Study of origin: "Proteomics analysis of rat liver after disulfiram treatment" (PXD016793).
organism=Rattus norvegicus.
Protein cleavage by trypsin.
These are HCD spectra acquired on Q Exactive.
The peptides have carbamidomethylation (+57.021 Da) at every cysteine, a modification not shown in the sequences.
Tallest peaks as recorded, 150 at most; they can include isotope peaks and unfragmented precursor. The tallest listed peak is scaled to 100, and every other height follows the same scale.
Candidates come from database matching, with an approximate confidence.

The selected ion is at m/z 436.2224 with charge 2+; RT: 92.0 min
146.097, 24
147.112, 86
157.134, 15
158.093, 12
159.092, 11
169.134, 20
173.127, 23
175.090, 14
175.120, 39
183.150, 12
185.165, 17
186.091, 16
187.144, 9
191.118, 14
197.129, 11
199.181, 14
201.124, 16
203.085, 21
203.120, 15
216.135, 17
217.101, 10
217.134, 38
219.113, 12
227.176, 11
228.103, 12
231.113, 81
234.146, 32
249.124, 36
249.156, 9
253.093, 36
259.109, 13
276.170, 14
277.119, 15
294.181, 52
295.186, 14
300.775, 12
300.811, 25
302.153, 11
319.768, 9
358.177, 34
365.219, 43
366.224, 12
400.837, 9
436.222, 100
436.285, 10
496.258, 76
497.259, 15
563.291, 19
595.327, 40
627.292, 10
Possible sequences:
1. EFVMAFK | 99%
Mods: none | Calculated monoisotopic mass: 870.4310 Da | Backbone bonds with an ion: 5 of 6 | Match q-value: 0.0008 | Protein: Protein disulfide-isomerase A4 (Pdia4, P38659) | Residues: 498-504 | Organism: Rattus norvegicus | Precursor neutral mass: 870.430 Da | Order not shown by the fragments: E1-F2
Peak assignments: 147.112 [y1] | 294.181 [y2] | 365.219 [y3] | 496.258 [y4] | 595.327 [y5] | 277.119 [b2] | 276.170 [y2-H2O] | 259.109 [b2-H2O] | 358.177 [b3-H2O] | 249.124 [a2] | 436.222 [precursor++] | 302.153 [int(VMA)] | 295.186 [y2 M+1] | 366.224 [y3 M+1] | 497.259 [y4 M+1]